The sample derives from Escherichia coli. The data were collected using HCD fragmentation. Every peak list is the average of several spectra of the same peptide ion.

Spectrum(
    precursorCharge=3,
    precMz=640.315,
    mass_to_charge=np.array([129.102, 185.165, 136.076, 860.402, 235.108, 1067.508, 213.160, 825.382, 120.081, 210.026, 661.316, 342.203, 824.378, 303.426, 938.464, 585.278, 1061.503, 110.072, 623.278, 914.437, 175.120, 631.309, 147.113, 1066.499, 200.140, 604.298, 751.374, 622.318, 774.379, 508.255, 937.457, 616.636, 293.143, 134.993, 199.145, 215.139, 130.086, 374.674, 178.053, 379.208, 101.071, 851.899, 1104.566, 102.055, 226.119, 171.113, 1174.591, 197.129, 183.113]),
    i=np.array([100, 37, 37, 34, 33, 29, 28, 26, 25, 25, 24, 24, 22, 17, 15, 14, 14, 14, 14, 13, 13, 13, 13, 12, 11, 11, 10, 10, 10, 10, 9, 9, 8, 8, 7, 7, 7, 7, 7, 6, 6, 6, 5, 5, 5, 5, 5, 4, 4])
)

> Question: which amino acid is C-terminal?
Arginine [R].

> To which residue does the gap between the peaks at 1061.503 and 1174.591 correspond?
Measured gap 113.088 versus residue mass 113.084: a match to leucine or isoleucine (L/I).

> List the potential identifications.
AKGDSGQTLFYKDEGFR (99%)

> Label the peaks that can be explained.
101.071: Q immonium, 102.055: E immonium, 120.081: b3-H2O++, 136.076: Y immonium, 175.120: y1, 183.113: b2-NH3, 200.140: b2, 379.208: y3, 508.255: y4, 616.636: y16+++, 623.278: y5, 751.374: y6, 774.379: y13++, 860.402: y15++, 914.437: y7, 1061.503: y8, 1174.591: y9